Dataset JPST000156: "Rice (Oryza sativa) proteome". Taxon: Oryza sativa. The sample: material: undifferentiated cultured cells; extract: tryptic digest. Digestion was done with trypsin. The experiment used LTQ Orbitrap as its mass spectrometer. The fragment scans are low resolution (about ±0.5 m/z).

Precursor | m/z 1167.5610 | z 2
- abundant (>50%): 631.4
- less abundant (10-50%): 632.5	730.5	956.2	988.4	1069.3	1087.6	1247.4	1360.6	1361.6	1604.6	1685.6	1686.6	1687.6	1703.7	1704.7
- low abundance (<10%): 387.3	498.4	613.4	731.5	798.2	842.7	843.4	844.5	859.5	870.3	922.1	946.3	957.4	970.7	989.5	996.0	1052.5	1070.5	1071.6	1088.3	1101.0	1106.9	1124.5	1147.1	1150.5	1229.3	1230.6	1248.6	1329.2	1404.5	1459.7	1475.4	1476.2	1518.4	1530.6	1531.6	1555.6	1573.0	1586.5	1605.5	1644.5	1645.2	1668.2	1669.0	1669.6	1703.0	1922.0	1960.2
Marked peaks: 613.4 (y5-18), 631.4 (y5), 632.5 (y5 13C), 730.5 (y6), 731.5 (y6 13C), 843.4 (b8-18), 859.5 (y7), 946.3 (a9), 956.2 (b9-18), 988.4 (y8), 989.5 (y8 13C), 1069.3 (y9-18 or b10-18), 1087.6 (b10 or y9), 1230.6 (b11-17 or y10-17), 1247.4 (y10), 1360.6 (y11), 1361.6 (y11 13C), 1530.6 (y13), 1531.6 (y13 13C), 1604.6 (b14), 1605.5 (b14 13C), 1685.6 (b15-18), 1686.6 (b15-17), 1687.6 (b15-17 13C), 1703.7 (b15), 1704.7 (b15 13C)
Call: ISVNEFNGLLC[Carbamidomethyl]VEEVPEEEK
P(correct): 90%
Calculated monoisotopic mass: 2333.1097 Da
Cleavages seen: 7 of 19
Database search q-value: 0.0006
Precursor neutral mass: 2333.107 Da
Order not fixed by the main ion series: I1-N7, G8-L9, C11-V12, P16-K20